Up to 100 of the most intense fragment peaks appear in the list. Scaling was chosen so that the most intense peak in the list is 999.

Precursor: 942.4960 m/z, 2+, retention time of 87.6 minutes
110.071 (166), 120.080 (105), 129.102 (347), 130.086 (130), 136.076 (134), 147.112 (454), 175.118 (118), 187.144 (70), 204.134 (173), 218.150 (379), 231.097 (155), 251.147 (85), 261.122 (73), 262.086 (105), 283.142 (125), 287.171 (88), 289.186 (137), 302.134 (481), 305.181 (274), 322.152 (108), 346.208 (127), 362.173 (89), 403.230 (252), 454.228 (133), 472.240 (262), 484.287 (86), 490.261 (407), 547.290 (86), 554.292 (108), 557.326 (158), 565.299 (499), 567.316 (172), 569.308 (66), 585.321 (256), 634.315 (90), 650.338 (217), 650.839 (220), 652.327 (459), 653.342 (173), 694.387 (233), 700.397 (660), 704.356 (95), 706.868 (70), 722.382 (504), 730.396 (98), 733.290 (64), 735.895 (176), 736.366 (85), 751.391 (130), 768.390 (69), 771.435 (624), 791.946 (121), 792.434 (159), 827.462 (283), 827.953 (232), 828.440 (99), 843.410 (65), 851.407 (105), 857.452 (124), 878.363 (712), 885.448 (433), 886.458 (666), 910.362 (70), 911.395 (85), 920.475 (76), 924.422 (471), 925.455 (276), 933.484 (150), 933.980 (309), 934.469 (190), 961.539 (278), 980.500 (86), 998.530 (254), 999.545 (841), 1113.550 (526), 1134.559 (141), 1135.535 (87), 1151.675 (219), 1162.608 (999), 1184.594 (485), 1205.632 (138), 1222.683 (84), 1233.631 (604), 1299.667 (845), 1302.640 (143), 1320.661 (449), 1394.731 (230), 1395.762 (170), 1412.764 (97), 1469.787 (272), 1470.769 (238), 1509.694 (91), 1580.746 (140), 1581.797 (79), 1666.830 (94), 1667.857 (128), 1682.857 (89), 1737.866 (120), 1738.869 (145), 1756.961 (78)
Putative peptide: TEALGLHYLDAPISGGAAK
Assignment confidence: very strong
Modified residues: none
Monoisotopic mass: 1882.9789 Da
Precursor error: -0.8 ppm
Marked peaks: 147.11 [y1], 218.15 [y2], 289.19 [y3], 346.21 [y4], 403.23 [y5], 490.26 [y6], 700.40 [y8], 771.44 [y9], 886.46 [y10], 999.55 [y11], 1162.61 [y12], 1299.67 [y13], 650.34 [y13^2+], 231.10 [b2], 302.13 [b3], 472.24 [b5], 585.32 [b6], 722.38 [b7], 885.45 [b8], 998.53 [b9], 1113.55 [b10], 1184.59 [b11], 1394.73 [b13], 1666.83 [b17], 1737.87 [b18], 129.10 [y1-H2O], 130.09 [y1-NH3], 454.23 [b5-H2O], 567.32 [b6-H2O], 557.33 [a6], 694.39 [a7], 857.45 [a8], 933.48 [prec-H2O^2+], 933.98 [prec-NH3^2+], 110.07 [H immonium], 136.08 [Y immonium], 650.84 [y13^2+ 13C], 1738.87 [b18 13C]

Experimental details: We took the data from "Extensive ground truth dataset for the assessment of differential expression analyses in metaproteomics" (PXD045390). For digestion, trypsin was used. Peptides were fragmented with HCD and the spectra were recorded on Orbitrap Exploris 480.